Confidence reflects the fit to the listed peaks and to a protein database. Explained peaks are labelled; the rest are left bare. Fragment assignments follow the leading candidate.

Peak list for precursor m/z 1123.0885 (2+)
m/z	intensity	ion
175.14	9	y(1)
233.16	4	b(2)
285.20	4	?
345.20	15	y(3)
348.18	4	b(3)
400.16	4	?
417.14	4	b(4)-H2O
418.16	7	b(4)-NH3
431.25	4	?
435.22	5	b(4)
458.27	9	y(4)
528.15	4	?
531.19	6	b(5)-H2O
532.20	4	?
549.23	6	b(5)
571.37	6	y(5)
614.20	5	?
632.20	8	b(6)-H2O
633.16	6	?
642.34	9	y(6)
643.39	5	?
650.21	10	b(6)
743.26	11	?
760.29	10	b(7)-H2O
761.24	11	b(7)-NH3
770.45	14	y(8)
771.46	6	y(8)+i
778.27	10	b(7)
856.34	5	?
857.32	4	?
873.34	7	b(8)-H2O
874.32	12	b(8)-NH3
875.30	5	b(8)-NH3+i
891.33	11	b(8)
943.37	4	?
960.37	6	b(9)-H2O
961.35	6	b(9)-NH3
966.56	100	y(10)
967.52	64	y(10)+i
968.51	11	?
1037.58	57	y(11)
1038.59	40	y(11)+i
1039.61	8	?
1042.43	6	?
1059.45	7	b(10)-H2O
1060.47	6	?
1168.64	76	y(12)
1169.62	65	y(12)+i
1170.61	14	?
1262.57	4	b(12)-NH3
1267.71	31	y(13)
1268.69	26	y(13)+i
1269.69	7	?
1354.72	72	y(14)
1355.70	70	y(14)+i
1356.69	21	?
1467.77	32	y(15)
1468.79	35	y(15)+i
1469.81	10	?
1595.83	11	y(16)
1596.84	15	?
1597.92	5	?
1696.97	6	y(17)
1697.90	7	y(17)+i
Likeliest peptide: MTDSNTQLSVMAPVGAALLGLR (99%)
Theoretical neutral mass: 2244.1606 Da
Observed mass: 2244.162 Da

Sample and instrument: Protease used: trypsin. Instrument = Orbitrap Fusion; fragmentation = HCD. Fragment m/z values are accurate only to about 0.5.